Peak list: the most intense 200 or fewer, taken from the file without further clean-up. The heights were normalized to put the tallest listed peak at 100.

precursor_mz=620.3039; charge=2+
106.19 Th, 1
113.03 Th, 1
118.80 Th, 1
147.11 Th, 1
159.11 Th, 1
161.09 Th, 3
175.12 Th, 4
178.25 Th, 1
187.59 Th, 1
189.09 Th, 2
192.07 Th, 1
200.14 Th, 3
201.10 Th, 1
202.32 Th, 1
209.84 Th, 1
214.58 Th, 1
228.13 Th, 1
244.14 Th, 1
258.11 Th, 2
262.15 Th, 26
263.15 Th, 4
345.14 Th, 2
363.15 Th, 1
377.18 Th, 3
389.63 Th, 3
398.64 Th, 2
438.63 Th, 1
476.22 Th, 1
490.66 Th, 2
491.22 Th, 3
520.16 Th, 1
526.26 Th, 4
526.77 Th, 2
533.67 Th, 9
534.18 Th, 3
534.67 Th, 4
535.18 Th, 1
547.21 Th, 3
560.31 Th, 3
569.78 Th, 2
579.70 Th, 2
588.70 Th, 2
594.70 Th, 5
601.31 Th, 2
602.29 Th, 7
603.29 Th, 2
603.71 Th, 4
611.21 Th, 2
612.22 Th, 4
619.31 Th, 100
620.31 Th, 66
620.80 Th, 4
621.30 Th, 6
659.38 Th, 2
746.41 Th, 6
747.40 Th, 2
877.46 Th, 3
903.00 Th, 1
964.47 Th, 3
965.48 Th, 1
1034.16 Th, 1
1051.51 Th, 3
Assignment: TSSSMSVGNNKK
P(correct): 99%
Calculated mass: 1238.5925 Da; Precursor mass error: +0.6 ppm; Matched intensity: 12%; Cleavages seen: 8 of 11
Peak assignments:
147.11: y1+ +K
560.31: y5+
659.38: y6+ +V
746.41: y7+ +S
877.46: y8+ +M
964.47: y9+ +S
1051.51: y10+ +S
526.26: y10++
569.78: y11++ +S
189.09: b2+ +TS
363.15: b4+ +SS
258.11: b3-H2O+
345.14: b4-H2O+
161.09: a2+
526.77: y10++ isotope
747.40: y7+ isotope
965.48: y9+ isotope

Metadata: The sample: organism: Saccharomyces cerevisiae. Protease for the digest: trypsin. The fragments were produced by HCD.